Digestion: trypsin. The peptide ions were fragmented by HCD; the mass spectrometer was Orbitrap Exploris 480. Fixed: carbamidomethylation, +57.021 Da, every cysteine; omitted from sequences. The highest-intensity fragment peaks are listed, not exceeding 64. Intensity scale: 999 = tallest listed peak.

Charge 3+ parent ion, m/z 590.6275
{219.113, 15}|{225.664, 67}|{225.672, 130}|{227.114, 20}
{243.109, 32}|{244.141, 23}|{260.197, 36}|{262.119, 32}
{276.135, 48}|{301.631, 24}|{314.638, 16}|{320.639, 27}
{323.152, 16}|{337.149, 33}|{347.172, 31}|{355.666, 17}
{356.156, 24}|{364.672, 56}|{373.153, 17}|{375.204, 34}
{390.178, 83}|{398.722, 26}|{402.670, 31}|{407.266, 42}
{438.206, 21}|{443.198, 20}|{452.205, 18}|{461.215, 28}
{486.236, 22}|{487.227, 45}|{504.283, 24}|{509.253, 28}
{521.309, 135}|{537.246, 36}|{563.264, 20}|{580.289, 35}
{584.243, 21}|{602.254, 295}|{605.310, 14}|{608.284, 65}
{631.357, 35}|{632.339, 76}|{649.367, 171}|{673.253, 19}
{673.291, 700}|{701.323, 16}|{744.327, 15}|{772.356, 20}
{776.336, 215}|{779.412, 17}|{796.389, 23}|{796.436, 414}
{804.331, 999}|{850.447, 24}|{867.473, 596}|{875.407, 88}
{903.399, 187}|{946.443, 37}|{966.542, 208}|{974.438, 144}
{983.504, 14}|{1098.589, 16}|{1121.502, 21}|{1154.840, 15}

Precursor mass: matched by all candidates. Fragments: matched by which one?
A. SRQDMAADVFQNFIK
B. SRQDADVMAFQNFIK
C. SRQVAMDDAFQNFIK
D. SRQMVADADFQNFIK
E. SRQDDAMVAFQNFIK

Choice E, SRQDDAMVAFQNFIK.

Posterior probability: 99%
Fragment matches: AF internal 219.113, b2-17 227.114, QN internal 243.109, b2 244.141, y2 260.197, NF internal 262.119, FQ internal 276.135, b5^2 301.631, b6^2 337.149, AFQ internal 347.172, NFI internal 375.204, FQN internal 390.178, y6^2 398.722, b7^2 402.670, y3 407.266, b8-18^2 443.198, b8^2 452.205, AFQN internal 461.215, b4 487.227, y4-17 504.283, y4 521.309, FQNF internal 537.246, b5-18 584.243, b5 602.254, y5-17 632.339, y5 649.367, b6 673.291, a7 776.336, y6-17 779.412, y6 796.436, b7 804.331, y7-17 850.447, y7 867.473, a8 875.407, b8 903.399, a9 946.443, y8 966.542, b9 974.438, b10 1121.502